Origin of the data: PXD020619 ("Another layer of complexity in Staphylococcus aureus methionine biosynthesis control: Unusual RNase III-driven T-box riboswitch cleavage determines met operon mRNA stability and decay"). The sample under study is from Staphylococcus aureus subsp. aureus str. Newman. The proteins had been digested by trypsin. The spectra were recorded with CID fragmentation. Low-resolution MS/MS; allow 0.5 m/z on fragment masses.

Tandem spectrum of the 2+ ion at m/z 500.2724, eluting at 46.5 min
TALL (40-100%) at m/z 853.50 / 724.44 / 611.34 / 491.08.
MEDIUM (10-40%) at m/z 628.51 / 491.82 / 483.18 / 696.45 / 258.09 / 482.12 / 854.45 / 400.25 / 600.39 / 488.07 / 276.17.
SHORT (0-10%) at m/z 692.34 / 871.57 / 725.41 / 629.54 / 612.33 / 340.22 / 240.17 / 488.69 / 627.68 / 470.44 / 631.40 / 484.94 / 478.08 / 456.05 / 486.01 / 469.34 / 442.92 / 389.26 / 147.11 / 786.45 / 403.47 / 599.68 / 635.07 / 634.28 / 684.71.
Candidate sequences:
#1 [+57.0215]-RWPNIEK: 85%
Mods: carbamidomethylation on the N-terminus
Elemental formula: C45H70N14O12
Calculated mass: 998.5298 Da
Matched intensity: 63%
Bonds covered: 5 of 6
Protein: Uncharacterized protein (NWMN_0347, A0A0H3K6W6)
Location: 138-144
Taxon: Staphylococcus aureus
Observed mass: 998.530 Da
Identified fragments: y1 = 147.11 | y2-H2O = 258.09 | y2 = 276.17 | y3 = 389.26 | b2 = 400.25 | a3 = 469.34 | prec-H2O^2 = 491.08 | y5 = 600.39 | b4 = 611.34 | b4 isotope = 612.33 | a5 = 696.45 | b5 = 724.44 | b5 isotope = 725.41 | y6 = 786.45 | b6 = 853.50 | b6 isotope = 854.45